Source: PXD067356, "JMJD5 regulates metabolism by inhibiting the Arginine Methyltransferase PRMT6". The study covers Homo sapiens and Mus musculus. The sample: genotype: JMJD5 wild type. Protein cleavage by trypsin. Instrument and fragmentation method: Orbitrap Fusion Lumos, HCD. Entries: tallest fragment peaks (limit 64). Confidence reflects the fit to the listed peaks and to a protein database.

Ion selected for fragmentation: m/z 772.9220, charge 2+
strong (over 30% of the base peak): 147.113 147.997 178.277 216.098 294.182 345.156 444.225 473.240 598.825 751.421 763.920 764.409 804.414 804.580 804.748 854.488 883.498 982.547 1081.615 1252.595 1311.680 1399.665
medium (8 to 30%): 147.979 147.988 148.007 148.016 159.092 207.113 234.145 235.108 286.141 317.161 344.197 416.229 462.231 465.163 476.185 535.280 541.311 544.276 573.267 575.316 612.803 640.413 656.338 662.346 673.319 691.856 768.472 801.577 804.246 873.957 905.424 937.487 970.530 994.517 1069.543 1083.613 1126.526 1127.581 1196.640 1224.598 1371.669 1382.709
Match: (carb)-LTRLLQDSLGGNSK, outside chance, 35%
Neutral mass: 1543.829 Da
Annotation:
- y1+, 147.113
- y2+, 234.145
- y5+, 462.231
- y6+, 575.316
- b5+, 640.413
- y7+, 662.346
- precursor-H2O++, 763.920
- precursor-NH3++, 764.409
- b6+, 768.472
- b7+, 883.498
- y9+, 905.424
- b8+, 970.530
- b9+, 1083.613